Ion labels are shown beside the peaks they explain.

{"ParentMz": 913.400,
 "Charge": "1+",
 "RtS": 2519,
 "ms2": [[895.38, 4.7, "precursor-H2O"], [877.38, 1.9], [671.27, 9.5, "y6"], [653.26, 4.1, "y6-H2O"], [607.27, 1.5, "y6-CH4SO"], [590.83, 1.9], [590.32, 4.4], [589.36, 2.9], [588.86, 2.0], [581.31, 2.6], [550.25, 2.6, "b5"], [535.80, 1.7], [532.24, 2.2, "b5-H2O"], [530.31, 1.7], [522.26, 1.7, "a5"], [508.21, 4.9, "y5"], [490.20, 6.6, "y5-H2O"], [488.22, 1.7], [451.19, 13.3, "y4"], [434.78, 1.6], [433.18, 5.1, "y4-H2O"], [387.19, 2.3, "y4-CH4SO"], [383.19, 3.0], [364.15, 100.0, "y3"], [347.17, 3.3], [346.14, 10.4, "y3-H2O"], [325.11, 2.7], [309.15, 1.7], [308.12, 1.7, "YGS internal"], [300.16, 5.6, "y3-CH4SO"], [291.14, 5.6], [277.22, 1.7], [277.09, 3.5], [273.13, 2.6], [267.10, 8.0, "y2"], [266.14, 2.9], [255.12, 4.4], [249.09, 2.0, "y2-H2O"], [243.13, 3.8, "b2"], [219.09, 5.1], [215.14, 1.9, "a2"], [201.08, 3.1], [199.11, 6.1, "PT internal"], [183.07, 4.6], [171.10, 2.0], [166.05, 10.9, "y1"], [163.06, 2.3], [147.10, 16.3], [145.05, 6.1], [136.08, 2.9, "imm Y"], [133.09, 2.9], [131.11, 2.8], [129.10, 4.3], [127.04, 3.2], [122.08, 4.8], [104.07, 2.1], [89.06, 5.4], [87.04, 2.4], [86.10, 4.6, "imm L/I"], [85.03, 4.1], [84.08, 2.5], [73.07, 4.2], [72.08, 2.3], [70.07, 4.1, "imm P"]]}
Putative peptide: LEYGSPTM[Oxidation]
Chance of being right: 99%
Other contenders: none found
Theoretical neutral mass: 912.3899 Da; Bond coverage: 6 of 7; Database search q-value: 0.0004; Observed mass: 912.393 Da

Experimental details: The sample was prepared from Homo sapiens. Keep in mind that nobody digested this sample with a protease before measuring it. Run on Q Exactive, fragmented with HCD.